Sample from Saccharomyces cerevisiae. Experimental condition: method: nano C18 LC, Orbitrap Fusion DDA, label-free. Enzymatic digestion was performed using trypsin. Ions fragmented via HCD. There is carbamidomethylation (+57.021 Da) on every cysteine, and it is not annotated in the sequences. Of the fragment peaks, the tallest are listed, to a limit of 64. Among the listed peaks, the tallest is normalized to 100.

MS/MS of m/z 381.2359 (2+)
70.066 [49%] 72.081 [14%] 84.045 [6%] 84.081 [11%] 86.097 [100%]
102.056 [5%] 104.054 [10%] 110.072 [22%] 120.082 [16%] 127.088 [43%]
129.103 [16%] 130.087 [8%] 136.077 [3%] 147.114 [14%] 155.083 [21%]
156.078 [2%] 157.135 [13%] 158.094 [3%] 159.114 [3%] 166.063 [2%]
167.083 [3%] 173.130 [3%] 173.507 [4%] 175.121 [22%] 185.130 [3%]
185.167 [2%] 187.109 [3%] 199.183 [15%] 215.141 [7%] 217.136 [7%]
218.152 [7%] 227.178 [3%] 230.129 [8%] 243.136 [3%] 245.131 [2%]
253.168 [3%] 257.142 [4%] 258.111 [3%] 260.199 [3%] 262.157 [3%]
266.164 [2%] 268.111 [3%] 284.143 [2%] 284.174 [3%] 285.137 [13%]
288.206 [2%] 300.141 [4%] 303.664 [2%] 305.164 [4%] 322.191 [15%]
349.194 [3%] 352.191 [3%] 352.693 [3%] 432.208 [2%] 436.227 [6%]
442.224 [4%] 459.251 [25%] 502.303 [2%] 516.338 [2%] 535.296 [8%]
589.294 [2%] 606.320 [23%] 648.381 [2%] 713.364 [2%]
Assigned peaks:
y(1)+	147.114
y(2)+	218.152
y(3)+	349.194
y(4)+	436.227
y(5)+	535.296
y(6)+	648.381
b(2)+	227.178
y(1)-H2O+	129.103
y(1)-NH3+	130.087
a(2)+	199.183
Imm-V	72.081
Imm-K-NH3	84.081
Imm-L/I	86.097
Imm-M	104.054
Match: IIVSMAK
Reliability: firm
Modifications: none | Precursor error: +7.3 ppm | Intensity explained: 36% | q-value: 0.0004 | Organism: Saccharomyces cerevisiae